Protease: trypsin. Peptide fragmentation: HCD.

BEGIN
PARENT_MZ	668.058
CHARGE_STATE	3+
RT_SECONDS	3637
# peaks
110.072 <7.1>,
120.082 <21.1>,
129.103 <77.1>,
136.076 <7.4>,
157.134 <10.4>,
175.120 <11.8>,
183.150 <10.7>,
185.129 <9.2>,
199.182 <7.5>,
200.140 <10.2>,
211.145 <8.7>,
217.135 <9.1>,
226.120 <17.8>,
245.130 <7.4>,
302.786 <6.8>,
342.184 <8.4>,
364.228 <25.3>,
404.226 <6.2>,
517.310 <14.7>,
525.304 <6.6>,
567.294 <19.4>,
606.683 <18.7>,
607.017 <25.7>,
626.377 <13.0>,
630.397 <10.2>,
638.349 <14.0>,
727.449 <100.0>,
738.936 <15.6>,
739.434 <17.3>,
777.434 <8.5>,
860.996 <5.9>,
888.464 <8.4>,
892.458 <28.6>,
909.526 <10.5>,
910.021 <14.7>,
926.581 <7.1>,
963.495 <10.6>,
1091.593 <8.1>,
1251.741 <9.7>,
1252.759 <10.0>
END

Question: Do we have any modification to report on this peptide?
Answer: Nope.

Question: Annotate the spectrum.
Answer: 120.082 is immonium F, 157.134 is a2, 175.120 is y1, 183.150 is internal-PL-CO, 185.129 is b2, 200.140 is internal-AK, 211.145 is internal-PL, 217.135 is internal-PF-CO, 226.120 is internal-PQ, 245.130 is internal-PF, 342.184 is internal-PPF, 364.228 is y6 2+, 404.226 is y3, 517.310 is y4, 525.304 is internal-PLDAK, 567.294 is internal-PPFPQ, 606.683 is y16 3+, 607.017 is y16 3+ 13C, 626.377 is y11 2+, 630.397 is y5, 727.449 is y6, 738.936 is y13 2+, 739.434 is y13 2+ 13C, 860.996 is y15 2+, 909.526 is y16 2+, 910.021 is y16 2+ 13C, 926.581 is y8, 1251.741 is y11

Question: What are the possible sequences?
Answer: IAPPFPQPLDAKPLLTQR (prob. 0.99)